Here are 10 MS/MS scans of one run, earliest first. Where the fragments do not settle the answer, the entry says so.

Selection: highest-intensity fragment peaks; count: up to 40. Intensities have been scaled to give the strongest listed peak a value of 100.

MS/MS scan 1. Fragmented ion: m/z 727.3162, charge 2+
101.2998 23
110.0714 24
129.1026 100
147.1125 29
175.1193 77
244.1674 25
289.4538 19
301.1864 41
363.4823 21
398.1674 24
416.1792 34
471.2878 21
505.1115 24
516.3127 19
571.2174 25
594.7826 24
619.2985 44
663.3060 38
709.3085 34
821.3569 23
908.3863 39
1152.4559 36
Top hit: GDKDESSDGGMAQR at M+1 [90%]
Calculated monoisotopic mass: 1451.5947 Da
Share of listed intensity explained: 37%
Protein's organism: Mus musculus
Explained peaks:
101.2998 23 none
110.0714 24 none
129.1026 100 none
147.1125 29 none
175.1193 77 y1+
244.1674 25 none
289.4538 19 none
301.1864 41 none
363.4823 21 none
398.1674 24 b4-H2O+
416.1792 34 b4+
471.2878 21 none
505.1115 24 none
516.3127 19 none
571.2174 25 none
594.7826 24 none
619.2985 44 y6+
663.3060 38 none
709.3085 34 none
821.3569 23 y8+
908.3863 39 y9+
1152.4559 36 y11+

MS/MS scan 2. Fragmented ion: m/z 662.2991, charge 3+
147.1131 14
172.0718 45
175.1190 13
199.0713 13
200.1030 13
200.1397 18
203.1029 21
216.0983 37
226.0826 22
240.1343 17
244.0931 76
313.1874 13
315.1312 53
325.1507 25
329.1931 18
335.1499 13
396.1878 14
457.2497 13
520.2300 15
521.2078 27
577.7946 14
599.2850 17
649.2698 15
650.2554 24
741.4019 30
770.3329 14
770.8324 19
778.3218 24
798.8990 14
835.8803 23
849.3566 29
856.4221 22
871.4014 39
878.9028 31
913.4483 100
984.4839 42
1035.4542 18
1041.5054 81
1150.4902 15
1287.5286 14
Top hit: NEAIQAAHDSVAQ[+0.9840]EGQC[+57.0215]R [65%]; NEAIQAAHDSVAQEGQ[+0.9840]C[+57.0215]R [30%]
The fragments leave the site open.
Protein's organism: Mus musculus
Explained peaks for the leading candidate:
147.1131 14 none
172.0718 45 none
175.1190 13 y1+
199.0713 13 none
200.1030 13 internal-QA
200.1397 18 none
203.1029 21 none
216.0983 37 a2+
226.0826 22 b2-H2O+
240.1343 17 none
244.0931 76 b2+
313.1874 13 internal-AIQ
315.1312 53 b3+
325.1507 25 none
329.1931 18 none
335.1499 13 y2+
396.1878 14 none
457.2497 13 none
520.2300 15 y4+
521.2078 27 none
577.7946 14 none
599.2850 17 none
649.2698 15 y5+
650.2554 24 none
741.4019 30 none
770.3329 14 y14-H2O++
770.8324 19 y14-NH3++
778.3218 24 y6+
798.8990 14 none
835.8803 23 y15++
849.3566 29 y7+
856.4221 22 none
871.4014 39 y16++
878.9028 31 none
913.4483 100 none
984.4839 42 none
1035.4542 18 y9+
1041.5054 81 none
1150.4902 15 y10+
1287.5286 14 y11+

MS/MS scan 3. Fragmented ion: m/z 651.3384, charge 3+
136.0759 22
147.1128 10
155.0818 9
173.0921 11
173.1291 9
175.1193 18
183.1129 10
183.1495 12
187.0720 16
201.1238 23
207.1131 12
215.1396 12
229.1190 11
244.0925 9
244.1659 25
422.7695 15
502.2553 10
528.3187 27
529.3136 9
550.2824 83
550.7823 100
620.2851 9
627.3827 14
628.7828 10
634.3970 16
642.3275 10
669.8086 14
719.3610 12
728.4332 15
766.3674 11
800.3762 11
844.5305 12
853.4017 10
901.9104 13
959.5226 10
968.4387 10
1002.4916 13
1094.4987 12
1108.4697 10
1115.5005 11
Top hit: SKELDNFC[+57.0215]NPIVYKPK [75%]
Explained peaks:
136.0759 22 immonium Y
147.1128 10 y1+
155.0818 9 none
173.0921 11 b3++
173.1291 9 none
175.1193 18 none
183.1129 10 none
183.1495 12 none
187.0720 16 none
201.1238 23 none
207.1131 12 none
215.1396 12 none
229.1190 11 none
244.0925 9 none
244.1659 25 y2+
422.7695 15 y7++
502.2553 10 none
528.3187 27 none
529.3136 9 none
550.2824 83 none
550.7823 100 none
620.2851 9 none
627.3827 14 none
628.7828 10 none
634.3970 16 y5+
642.3275 10 none
669.8086 14 none
719.3610 12 none
728.4332 15 none
766.3674 11 none
800.3762 11 none
844.5305 12 y7+
853.4017 10 none
901.9104 13 none
959.5226 10 none
968.4387 10 none
1002.4916 13 none
1094.4987 12 none
1108.4697 10 b9+
1115.5005 11 none

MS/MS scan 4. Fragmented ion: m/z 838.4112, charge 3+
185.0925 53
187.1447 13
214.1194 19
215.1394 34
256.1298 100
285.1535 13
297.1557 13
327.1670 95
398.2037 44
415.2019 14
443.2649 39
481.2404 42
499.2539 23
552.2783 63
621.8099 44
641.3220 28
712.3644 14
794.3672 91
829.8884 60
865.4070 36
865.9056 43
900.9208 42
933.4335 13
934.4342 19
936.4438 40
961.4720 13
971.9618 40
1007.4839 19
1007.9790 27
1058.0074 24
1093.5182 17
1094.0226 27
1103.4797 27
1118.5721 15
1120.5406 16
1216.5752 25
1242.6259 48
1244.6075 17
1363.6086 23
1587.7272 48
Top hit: SPSWASITYGVFLC[+57.0215]IDC[+57.0215]SGVHR at M+1 [60%]; PKGDAQAWAHSEFGAEAMPRAER at M+1 [15%]
Different peptides fit this precursor.
Explained peaks for the leading candidate:
185.0925 53 b2+
187.1447 13 none
214.1194 19 none
215.1394 34 none
256.1298 100 none
285.1535 13 none
297.1557 13 none
327.1670 95 none
398.2037 44 none
415.2019 14 none
443.2649 39 none
481.2404 42 none
499.2539 23 none
552.2783 63 none
621.8099 44 none
641.3220 28 none
712.3644 14 none
794.3672 91 none
829.8884 60 none
865.4070 36 none
865.9056 43 none
900.9208 42 none
933.4335 13 none
934.4342 19 none
936.4438 40 none
961.4720 13 none
971.9618 40 none
1007.4839 19 none
1007.9790 27 none
1058.0074 24 none
1093.5182 17 none
1094.0226 27 none
1103.4797 27 y9+
1118.5721 15 none
1120.5406 16 none
1216.5752 25 y10+
1242.6259 48 none
1244.6075 17 none
1363.6086 23 y11+
1587.7272 48 none

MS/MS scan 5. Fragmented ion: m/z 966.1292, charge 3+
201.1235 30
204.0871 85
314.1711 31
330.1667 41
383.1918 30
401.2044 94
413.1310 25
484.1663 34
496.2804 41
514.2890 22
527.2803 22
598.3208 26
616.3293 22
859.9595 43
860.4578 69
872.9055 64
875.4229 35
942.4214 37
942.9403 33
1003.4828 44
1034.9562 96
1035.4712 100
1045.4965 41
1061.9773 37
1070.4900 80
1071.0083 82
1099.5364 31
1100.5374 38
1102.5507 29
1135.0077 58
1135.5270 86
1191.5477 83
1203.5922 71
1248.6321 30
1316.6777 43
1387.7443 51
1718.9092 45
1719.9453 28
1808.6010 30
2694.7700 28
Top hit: SIEALLEAGQAQDTQASHAEANQQQTR at M+1 [80%]
Explained peaks:
201.1235 30 b2+
204.0871 85 none
314.1711 31 internal-IEA
330.1667 41 b3+
383.1918 30 b4-H2O+
401.2044 94 b4+
413.1310 25 none
484.1663 34 none
496.2804 41 b5-H2O+
514.2890 22 b5+
527.2803 22 none
598.3208 26 none
616.3293 22 none
859.9595 43 none
860.4578 69 none
872.9055 64 none
875.4229 35 none
942.4214 37 y17++
942.9403 33 none
1003.4828 44 none
1034.9562 96 y19++
1035.4712 100 none
1045.4965 41 y9+
1061.9773 37 y20-NH3++
1070.4900 80 y20++
1071.0083 82 none
1099.5364 31 none
1100.5374 38 none
1102.5507 29 none
1135.0077 58 y21++
1135.5270 86 none
1191.5477 83 y22++
1203.5922 71 none
1248.6321 30 none
1316.6777 43 none
1387.7443 51 none
1718.9092 45 none
1719.9453 28 none
1808.6010 30 none
2694.7700 28 none

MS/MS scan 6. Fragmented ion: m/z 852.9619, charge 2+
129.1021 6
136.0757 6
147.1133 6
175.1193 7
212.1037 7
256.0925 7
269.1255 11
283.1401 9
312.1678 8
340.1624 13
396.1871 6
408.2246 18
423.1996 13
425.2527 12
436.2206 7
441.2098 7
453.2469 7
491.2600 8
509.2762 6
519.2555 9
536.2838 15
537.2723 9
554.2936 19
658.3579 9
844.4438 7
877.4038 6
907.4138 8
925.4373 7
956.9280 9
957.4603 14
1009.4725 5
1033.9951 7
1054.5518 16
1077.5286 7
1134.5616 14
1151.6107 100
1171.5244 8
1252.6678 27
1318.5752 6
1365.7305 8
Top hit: GPNALTPPPTTPEWVK [90%]
Calculated monoisotopic mass: 1703.8883 Da
Share of listed intensity explained: 61%
Specificity: one end was not made by the enzyme
Explained peaks:
129.1021 6 y1-H2O+
136.0757 6 none
147.1133 6 y1+
175.1193 7 none
212.1037 7 internal-PN
256.0925 7 none
269.1255 11 b3+
283.1401 9 internal-PNA
312.1678 8 a4+
340.1624 13 b4+
396.1871 6 none
408.2246 18 none
423.1996 13 none
425.2527 12 a5+
436.2206 7 b5-NH3+
441.2098 7 none
453.2469 7 b5+
491.2600 8 none
509.2762 6 none
519.2555 9 none
536.2838 15 b6-H2O+
537.2723 9 b6-NH3+
554.2936 19 b6+
658.3579 9 y5+
844.4438 7 precursor-NH3++
877.4038 6 none
907.4138 8 none
925.4373 7 none
956.9280 9 none
957.4603 14 none
1009.4725 5 none
1033.9951 7 none
1054.5518 16 y9+
1077.5286 7 none
1134.5616 14 none
1151.6107 100 y10+
1171.5244 8 none
1252.6678 27 y11+
1318.5752 6 none
1365.7305 8 none

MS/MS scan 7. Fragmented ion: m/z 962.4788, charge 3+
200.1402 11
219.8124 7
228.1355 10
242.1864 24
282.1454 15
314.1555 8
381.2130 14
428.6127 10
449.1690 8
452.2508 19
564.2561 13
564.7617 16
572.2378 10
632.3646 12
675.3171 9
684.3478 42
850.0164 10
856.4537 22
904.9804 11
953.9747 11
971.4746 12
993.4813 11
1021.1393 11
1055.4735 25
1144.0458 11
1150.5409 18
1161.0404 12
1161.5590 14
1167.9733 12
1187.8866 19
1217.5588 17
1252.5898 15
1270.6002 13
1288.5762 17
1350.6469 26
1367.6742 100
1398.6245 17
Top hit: SPPVAMETASTGM[+15.9949]AAVPDALDHSPSSTLK at M+1 [60%]; SPPVAM[+15.9949]ETASTGMAAVPDALDHSPSSTLK at M+1 [30%]
The fragments leave the site open.
Protein's organism: Mus musculus
Explained peaks for the leading candidate:
200.1402 11 none
219.8124 7 none
228.1355 10 none
242.1864 24 y2-H2O+
282.1454 15 b3+
314.1555 8 none
381.2130 14 b4+
428.6127 10 none
449.1690 8 none
452.2508 19 b5+
564.2561 13 none
564.7617 16 none
572.2378 10 none
632.3646 12 y6+
675.3171 9 none
684.3478 42 y13++
850.0164 10 none
856.4537 22 y8+
904.9804 11 none
953.9747 11 none
971.4746 12 y9+
993.4813 11 none
1021.1393 11 none
1055.4735 25 none
1144.0458 11 none
1150.5409 18 none
1161.0404 12 none
1161.5590 14 none
1167.9733 12 none
1187.8866 19 none
1217.5588 17 none
1252.5898 15 y25++
1270.6002 13 none
1288.5762 17 none
1350.6469 26 y27++
1367.6742 100 y13+
1398.6245 17 none

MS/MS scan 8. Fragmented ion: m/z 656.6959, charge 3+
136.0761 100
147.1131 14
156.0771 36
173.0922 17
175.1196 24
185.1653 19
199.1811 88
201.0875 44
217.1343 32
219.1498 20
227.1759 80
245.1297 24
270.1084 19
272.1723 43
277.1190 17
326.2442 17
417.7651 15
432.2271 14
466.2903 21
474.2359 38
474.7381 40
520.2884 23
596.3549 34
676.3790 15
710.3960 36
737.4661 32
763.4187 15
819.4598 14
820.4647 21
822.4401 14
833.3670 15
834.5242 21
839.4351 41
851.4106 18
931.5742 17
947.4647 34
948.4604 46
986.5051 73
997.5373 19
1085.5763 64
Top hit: PFSPPIHSSSPPPIAPLAR [85%]
Calculated monoisotopic mass: 1967.0629 Da
Share of listed intensity explained: 16%
Protein's organism: Mus musculus
Explained peaks:
136.0761 100 none
147.1131 14 none
156.0771 36 none
173.0922 17 none
175.1196 24 y1+
185.1653 19 none
199.1811 88 none
201.0875 44 none
217.1343 32 a2+
219.1498 20 none
227.1759 80 none
245.1297 24 b2+
270.1084 19 none
272.1723 43 none
277.1190 17 none
326.2442 17 none
417.7651 15 y8++
432.2271 14 b8++
466.2903 21 y9++
474.2359 38 none
474.7381 40 none
520.2884 23 none
596.3549 34 none
676.3790 15 none
710.3960 36 none
737.4661 32 y7+
763.4187 15 none
819.4598 14 none
820.4647 21 none
822.4401 14 none
833.3670 15 none
834.5242 21 y8+
839.4351 41 none
851.4106 18 none
931.5742 17 y9+
947.4647 34 none
948.4604 46 none
986.5051 73 none
997.5373 19 none
1085.5763 64 none

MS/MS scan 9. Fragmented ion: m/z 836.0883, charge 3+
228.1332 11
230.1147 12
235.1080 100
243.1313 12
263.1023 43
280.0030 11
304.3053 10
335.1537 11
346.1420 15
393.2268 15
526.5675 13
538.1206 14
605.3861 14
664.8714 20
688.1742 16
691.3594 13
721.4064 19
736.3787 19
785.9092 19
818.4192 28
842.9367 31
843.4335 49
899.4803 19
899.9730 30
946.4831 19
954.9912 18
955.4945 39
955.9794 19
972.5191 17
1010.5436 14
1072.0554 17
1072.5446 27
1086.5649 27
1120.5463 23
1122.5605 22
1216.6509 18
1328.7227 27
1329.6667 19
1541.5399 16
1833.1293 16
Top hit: DFTSEQIDEILQ[+0.9840]NHTEIVFAR [70%]; DFTSEQIDEILQN[+0.9840]HTEIVFAR [10%]; DFTSEQIDEILQNHTEIVFAR at M+1 [5%]
Protein's organism: Mus musculus
Explained peaks for the leading candidate:
228.1332 11 none
230.1147 12 none
235.1080 100 a2+
243.1313 12 none
263.1023 43 b2+
280.0030 11 none
304.3053 10 none
335.1537 11 none
346.1420 15 b3-H2O+
393.2268 15 y3+
526.5675 13 none
538.1206 14 none
605.3861 14 y5+
664.8714 20 none
688.1742 16 none
691.3594 13 none
721.4064 19 y12++
736.3787 19 none
785.9092 19 y13++
818.4192 28 none
842.9367 31 none
843.4335 49 y14++
899.4803 19 none
899.9730 30 y15++
946.4831 19 none
954.9912 18 y16-H2O++
955.4945 39 y8-NH3+
955.9794 19 none
972.5191 17 y8+
1010.5436 14 none
1072.0554 17 y18++
1072.5446 27 none
1086.5649 27 y9+
1120.5463 23 none
1122.5605 22 y19++
1216.6509 18 none
1328.7227 27 none
1329.6667 19 none
1541.5399 16 none
1833.1293 16 none

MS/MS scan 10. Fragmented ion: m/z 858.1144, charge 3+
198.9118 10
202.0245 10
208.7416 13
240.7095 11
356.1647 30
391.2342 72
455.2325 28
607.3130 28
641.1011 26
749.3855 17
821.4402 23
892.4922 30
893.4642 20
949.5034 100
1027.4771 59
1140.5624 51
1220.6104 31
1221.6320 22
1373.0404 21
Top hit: C[+39.9949]IVVEEGKEILVGDVGATITDPFK [40%]
Explained peaks:
198.9118 10 none
202.0245 10 none
208.7416 13 none
240.7095 11 none
356.1647 30 b3+
391.2342 72 y3+
455.2325 28 b4+
607.3130 28 y5+
641.1011 26 none
749.3855 17 none
821.4402 23 y7+
892.4922 30 none
893.4642 20 none
949.5034 100 y9+
1027.4771 59 b9+
1140.5624 51 b10+
1220.6104 31 y12+
1221.6320 22 none
1373.0404 21 none

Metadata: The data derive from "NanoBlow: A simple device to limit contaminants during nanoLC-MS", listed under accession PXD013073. Organism(s): Mus musculus. The study tests a simple gas-curtain device (NanoBlow) that keeps contaminant ions out of the mass spectrometer inlet during nanoLC-MS. A mouse brain tryptic digest was injected repeatedly at two peptide loads to follow contaminant build-up and peptide identifications over many injections. Sample conditions: material: brain tryptic digest; dose: 100 ng peptide injected. Digestion was done with trypsin. Tandem mass spectra were obtained on Q Exactive by means of HCD fragmentation.